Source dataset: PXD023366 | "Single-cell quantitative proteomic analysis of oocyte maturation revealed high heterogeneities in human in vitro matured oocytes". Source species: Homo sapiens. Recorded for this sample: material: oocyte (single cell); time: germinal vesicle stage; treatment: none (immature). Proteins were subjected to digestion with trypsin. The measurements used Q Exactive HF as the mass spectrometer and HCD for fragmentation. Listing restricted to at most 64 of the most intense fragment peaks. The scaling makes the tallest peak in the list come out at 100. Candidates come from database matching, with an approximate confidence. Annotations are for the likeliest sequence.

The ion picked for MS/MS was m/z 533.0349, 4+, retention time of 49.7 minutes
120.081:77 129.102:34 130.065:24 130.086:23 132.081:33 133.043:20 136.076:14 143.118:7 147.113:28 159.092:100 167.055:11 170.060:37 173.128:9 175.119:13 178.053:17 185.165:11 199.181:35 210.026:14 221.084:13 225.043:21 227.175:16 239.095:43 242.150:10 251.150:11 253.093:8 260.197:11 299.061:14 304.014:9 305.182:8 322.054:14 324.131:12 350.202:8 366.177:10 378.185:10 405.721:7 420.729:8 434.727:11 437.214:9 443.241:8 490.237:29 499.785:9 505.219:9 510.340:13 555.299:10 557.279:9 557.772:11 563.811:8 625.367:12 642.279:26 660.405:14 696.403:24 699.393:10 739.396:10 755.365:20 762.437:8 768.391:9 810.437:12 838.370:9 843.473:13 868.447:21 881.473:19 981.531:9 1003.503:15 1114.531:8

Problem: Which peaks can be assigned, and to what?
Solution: 120.081 -> immonium F, 129.102 -> y1-H2O, 130.086 -> y1-NH3, 133.043 -> immonium C(cam), 147.113 -> y1, 159.092 -> immonium W, 260.197 -> y2, 324.131 -> ADH internal, 366.177 -> DHI internal, 437.214 -> ADHI internal, 443.241 -> b7++, 499.785 -> b8++, 510.340 -> y4, 555.299 -> b9-NH3++, 557.279 -> y9-H2O++, 557.772 -> y9-NH3++, 563.811 -> b9++, 625.367 -> y5, 696.403 -> y6, 699.393 -> PTHHLL internal, 843.473 -> y7, 1003.503 -> y8, 1114.531 -> y9-NH3

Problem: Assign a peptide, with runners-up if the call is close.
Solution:
* WPTHHLLIQC[Carbamidomethyl]FADHILK [0.99]